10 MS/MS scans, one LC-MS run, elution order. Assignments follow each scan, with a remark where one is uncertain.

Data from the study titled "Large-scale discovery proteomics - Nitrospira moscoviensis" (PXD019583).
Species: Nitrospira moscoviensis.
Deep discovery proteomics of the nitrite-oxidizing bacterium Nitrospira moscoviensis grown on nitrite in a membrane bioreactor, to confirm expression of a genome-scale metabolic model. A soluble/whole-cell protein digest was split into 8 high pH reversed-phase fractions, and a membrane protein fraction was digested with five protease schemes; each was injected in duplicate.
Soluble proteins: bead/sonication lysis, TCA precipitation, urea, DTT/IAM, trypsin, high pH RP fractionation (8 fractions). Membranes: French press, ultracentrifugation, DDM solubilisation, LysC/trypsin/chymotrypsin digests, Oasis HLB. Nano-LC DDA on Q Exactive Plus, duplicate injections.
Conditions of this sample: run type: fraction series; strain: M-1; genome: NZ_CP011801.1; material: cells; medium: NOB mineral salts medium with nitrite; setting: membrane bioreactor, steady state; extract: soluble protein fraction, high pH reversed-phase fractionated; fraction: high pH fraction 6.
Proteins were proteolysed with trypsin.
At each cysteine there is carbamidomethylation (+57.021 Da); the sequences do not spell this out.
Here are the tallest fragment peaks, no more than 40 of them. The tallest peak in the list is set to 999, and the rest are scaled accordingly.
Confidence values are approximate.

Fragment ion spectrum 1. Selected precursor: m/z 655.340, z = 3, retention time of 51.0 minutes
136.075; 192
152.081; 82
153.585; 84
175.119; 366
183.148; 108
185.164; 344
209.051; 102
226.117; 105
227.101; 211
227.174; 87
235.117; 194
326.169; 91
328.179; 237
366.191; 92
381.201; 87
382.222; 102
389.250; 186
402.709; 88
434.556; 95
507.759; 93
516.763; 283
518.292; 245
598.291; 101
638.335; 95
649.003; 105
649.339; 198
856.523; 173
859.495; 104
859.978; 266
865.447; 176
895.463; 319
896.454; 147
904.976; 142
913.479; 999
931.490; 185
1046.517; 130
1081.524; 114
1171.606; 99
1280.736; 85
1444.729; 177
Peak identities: imm Y = 136.075; y1 = 175.119; PQ internal = 226.117; b2 = 235.117; y5++ = 328.179; PQR internal = 382.222; y3 = 389.250; b7++ = 402.709; b9-H2O++ = 507.759; b9++ = 516.763; y4 = 518.292; b10++ = 598.291; precursor-H2O+++ = 649.003; precursor-NH3+++ = 649.339; y15++ = 913.479; y7 = 931.490; y8 = 1046.517; y12 = 1444.729
Proposed sequence: HPQRPSTLDYIHELTR picked at isotope +1
Probability correct: 99%
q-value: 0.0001

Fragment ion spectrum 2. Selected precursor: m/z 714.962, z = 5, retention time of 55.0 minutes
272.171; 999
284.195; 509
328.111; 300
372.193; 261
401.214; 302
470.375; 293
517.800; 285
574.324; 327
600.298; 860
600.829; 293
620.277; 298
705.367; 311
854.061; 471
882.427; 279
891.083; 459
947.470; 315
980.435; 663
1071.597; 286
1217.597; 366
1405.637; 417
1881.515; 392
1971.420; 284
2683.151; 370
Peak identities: y2 = 272.171; b3 = 284.195; y3 = 401.214; y8 = 980.435; y12 = 1405.637
Proposed sequence: AVILSAGGVIEPHHLHLSSSASPAQEPDHTEEPR picked at isotope +2
Probability correct: 60%
Other possibilities: something else (40%)

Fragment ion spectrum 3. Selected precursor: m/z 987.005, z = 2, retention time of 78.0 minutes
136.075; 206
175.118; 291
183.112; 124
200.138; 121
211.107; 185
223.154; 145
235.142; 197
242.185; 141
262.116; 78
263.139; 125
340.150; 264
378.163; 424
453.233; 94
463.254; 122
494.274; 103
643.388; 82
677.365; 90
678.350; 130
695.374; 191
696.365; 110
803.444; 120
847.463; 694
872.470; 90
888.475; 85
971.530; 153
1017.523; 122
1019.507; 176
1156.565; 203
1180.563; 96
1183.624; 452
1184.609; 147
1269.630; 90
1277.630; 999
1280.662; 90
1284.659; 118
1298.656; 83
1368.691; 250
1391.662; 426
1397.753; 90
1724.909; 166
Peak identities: imm Y = 136.075; y1 = 175.118; a2 = 235.142; b2 = 263.139; b3 = 378.163; y4 = 494.274; y7 = 872.470; y8 = 971.530; y10 = 1183.624; y11-H2O = 1280.662; y11 = 1298.656
Proposed sequence: YVDLIAN[Deamidated]PDVHQIFATR
Probability correct: 80%
Other possibilities: YVDLIANPDVHQIFATR picked at isotope +1 (10%)

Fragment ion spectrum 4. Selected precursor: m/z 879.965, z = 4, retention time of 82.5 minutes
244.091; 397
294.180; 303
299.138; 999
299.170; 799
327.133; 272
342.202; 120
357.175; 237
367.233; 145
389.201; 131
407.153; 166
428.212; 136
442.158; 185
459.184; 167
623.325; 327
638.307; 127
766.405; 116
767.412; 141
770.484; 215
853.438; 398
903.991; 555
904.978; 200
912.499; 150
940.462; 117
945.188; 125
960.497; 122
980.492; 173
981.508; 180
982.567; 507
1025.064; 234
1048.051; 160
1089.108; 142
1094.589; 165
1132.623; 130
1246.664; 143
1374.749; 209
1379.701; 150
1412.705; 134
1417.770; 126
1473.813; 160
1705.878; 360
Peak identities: DQ internal = 244.091; a2 = 299.138; b2 = 327.133; IVE internal = 342.202; DQI internal = 357.175; YDQ internal = 407.153; b3 = 442.158; y7 = 770.484; y17++ = 903.991; y26+++ = 945.188; y9 = 982.567; y19++ = 1025.064; y20++ = 1089.108; y21++ = 1132.623; y23++ = 1246.664; y13 = 1374.749; y14 = 1473.813
Proposed sequence: YYDQIVEIDLSKLEPHVVGPHTPDLARPVSK picked at isotope +1
Probability correct: 90%
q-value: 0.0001

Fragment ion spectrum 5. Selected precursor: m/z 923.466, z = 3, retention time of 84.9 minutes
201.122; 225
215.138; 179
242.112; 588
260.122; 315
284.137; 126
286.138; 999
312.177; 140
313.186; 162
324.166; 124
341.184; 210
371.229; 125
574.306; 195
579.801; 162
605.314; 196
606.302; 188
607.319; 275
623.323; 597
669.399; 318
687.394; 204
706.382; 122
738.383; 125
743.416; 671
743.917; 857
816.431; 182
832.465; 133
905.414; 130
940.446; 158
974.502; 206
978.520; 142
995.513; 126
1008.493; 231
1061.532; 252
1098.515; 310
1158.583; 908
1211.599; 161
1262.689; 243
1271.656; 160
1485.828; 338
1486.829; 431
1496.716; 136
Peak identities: b3 = 286.138; y2 = 312.177; VVN internal = 313.186; VSH internal = 324.166; y4 = 574.306; y10++ = 579.801; PSVSHV internal = 607.319; y5 = 687.394; y6 = 816.431; y8 = 974.502; y9 = 1061.532; y10 = 1158.583; y11 = 1271.656; b14 = 1496.716
Proposed sequence: GLDIPSVSHVVNYDLPSSAEIYVHR picked at isotope +1
Probability correct: 75%
Other possibilities: GLDIPSVSHVVN[Deamidated]YDLPSSAEIYVHR (15%)

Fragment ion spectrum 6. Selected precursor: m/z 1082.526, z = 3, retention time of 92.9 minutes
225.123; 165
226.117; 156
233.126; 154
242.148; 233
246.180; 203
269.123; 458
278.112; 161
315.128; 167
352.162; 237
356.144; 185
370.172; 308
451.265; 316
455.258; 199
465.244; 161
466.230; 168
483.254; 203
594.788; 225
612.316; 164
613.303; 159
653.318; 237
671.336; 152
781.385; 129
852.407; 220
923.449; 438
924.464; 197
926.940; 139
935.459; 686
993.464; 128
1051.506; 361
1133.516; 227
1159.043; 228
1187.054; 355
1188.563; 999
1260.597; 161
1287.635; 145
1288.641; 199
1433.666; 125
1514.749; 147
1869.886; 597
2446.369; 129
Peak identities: b2-NH3 = 225.123; QP internal = 226.117; b2 = 242.148; PGN internal = 269.123; PEE internal = 356.144; PGNT internal = 370.172; y3 = 451.265; PGNTL internal = 483.254; y10++ = 594.788; y5 = 653.318; y6 = 781.385; y7 = 852.407; y8 = 923.449; y16-NH3++ = 926.940; y16++ = 935.459; y9 = 1051.506; y21++ = 1187.054; y10 = 1188.563; y22++ = 1260.597; y11 = 1287.635; y11 13C = 1288.641; y13 = 1514.749; y16 = 1869.886
Proposed sequence: LQPGNTLFGPYADPEENLVHQAAQSDLYR picked at isotope +2
Probability correct: 90%
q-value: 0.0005

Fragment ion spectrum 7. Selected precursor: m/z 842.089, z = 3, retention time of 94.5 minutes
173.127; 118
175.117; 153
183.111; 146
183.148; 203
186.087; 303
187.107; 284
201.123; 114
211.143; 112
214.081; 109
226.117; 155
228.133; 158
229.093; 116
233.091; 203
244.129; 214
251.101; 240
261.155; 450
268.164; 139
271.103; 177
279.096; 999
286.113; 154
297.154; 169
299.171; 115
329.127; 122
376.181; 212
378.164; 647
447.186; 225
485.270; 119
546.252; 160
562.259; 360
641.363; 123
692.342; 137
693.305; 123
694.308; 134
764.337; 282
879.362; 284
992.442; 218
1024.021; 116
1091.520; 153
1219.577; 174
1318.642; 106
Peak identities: GQ internal = 186.087; VS internal = 187.107; VQ internal = 228.133; y2-NH3 = 244.129; a2 = 251.101; y2 = 261.155; b2 = 279.096; GQL internal = 299.171; y3 = 376.181; b3 = 378.164; QLDK internal = 485.270; b5-H2O = 546.252; y4 = 562.259; y5 = 693.305; y5 13C = 694.308; y6 = 764.337; y7 = 879.362; y8 = 992.442; y9 = 1091.520; y10 = 1219.577; y11 = 1318.642
Proposed sequence: YDVVSVGQLDKVQVIDAMWDNK picked at isotope +2
Probability correct: 95%
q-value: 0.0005

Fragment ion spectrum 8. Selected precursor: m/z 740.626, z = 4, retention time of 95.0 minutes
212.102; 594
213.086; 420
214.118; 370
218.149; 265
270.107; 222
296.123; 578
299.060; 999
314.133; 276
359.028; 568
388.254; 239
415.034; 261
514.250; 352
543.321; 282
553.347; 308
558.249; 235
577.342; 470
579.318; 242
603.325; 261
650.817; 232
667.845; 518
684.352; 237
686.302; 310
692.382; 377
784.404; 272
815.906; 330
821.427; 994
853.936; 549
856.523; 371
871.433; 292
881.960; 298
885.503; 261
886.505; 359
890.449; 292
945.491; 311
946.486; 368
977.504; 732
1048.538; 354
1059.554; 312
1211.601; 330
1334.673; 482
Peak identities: EPS-H2O internal = 296.123; EPS internal = 314.133; PSLTD internal = 514.250; y5 = 577.342; b4 = 579.318; b11++ = 667.845; y6 = 692.382; b14-NH3++ = 815.906; b6 = 821.427; y9 = 977.504; y10 = 1048.538; y11 = 1211.601; b11 = 1334.673
Proposed sequence: RVWHLEPSLTDPDTVYAGVEDAALFR picked at isotope +2
Probability correct: 90%
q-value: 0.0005

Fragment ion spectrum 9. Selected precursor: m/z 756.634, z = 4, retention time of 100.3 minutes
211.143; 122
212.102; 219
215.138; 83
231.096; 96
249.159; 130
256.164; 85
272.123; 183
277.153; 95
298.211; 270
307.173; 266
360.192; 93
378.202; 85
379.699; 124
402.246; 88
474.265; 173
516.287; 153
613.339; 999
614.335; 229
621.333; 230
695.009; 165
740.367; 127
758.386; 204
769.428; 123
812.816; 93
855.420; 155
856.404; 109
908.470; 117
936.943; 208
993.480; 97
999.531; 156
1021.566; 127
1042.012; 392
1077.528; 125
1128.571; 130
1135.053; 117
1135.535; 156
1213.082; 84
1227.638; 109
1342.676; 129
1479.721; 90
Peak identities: PL internal = 211.143; TE internal = 231.096; LY-CO internal = 249.159; ALA internal = 256.164; GVD internal = 272.123; LY internal = 277.153; b3 = 298.211; LYT-H2O internal = 360.192; LYT internal = 378.202; y6++ = 379.699; y4 = 474.265; y5 = 621.333; y18+++ = 695.009; y13++ = 740.367; y6 = 758.386; y15++ = 855.420; y16++ = 936.943; y17++ = 993.480; y9 = 999.531; y18++ = 1042.012; y19++ = 1077.528; y10 = 1128.571; y20++ = 1135.053; y22++ = 1213.082; y11 = 1227.638; y12 = 1342.676; y13 = 1479.721
Proposed sequence: LALAQTGVDAPLYTEHDVEGALHFLADR picked at isotope +1
Probability correct: 98%
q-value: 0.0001

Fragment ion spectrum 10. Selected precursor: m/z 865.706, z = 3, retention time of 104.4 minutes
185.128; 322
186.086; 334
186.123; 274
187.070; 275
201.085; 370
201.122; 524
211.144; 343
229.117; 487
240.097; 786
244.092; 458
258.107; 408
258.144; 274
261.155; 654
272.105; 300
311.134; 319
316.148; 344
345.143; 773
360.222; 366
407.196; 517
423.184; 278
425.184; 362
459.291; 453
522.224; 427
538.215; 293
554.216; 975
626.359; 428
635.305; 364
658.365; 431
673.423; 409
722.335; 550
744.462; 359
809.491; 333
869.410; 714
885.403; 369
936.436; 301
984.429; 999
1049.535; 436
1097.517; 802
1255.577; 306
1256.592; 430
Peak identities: AI internal = 185.128; AN internal = 186.086; SL internal = 201.122; ID internal = 229.117; b2-H2O = 240.097; NE internal = 244.092; b2 = 258.107; y2-H2O = 258.144; b3-H2O = 311.134; SLD internal = 316.148; y3 = 407.196; b4-H2O = 425.184; y4 = 522.224; b5-H2O = 554.216; y5 = 635.305; y6 = 722.335; y7 = 869.410; y8 = 984.429; y9 = 1097.517; y11 = 1255.577
Proposed sequence: EQANEMFGDGIM[Oxidation]SAIDFSLDMEK picked at isotope +1
Probability correct: 65%
Other possibilities: EQANEM[Oxidation]FGDGIMSAIDFSLDMEK picked at isotope +1 (25%)